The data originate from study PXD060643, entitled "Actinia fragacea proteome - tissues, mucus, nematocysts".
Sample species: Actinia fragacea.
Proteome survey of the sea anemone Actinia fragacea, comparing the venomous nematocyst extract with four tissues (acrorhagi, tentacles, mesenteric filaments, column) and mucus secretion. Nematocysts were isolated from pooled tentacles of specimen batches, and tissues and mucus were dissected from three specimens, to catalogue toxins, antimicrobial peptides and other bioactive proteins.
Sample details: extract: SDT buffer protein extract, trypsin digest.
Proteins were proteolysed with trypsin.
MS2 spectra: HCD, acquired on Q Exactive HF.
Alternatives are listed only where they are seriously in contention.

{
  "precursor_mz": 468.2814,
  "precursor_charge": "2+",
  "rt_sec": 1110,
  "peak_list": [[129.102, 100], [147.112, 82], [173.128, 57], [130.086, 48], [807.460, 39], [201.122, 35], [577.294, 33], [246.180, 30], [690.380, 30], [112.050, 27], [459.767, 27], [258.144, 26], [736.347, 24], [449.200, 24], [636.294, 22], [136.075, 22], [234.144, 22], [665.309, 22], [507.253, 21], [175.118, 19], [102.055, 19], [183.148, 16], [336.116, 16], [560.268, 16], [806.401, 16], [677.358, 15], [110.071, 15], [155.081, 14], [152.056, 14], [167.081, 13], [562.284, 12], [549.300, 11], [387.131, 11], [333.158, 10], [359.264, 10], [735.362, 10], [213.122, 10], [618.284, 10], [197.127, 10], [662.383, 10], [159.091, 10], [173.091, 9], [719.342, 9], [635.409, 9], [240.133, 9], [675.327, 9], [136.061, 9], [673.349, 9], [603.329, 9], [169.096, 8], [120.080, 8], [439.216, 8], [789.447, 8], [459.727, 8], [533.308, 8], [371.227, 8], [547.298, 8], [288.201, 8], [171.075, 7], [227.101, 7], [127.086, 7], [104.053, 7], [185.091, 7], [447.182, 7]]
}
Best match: KGDYIIVK
ID confidence: 99%
Close rivals: none
Chemical formula: C44H74N10O12; Matched intensity: 46%; Bonds covered: 5 of 7; Precursor neutral mass: 934.548 Da; Residues whose order the peaks leave open: G2-D3, Y4-I5
Peak assignments: 129.10 = y1-H2O | 130.09 = y1-NH3 | 136.08 = Y immonium | 147.11 = y1 | 169.10 = b2-NH3 | 246.18 = y2 | 336.12 = int. GDY | 359.26 = y3 | 447.18 = b4-NH3 | 449.20 = int. GDYI | 459.77 = precursor-NH3++ | 549.30 = a5 | 560.27 = b5-NH3 | 577.29 = b5 | 635.41 = y5 | 662.38 = a6 | 673.35 = b6-NH3 | 690.38 = b6 | 789.45 = b7 | 807.46 = y7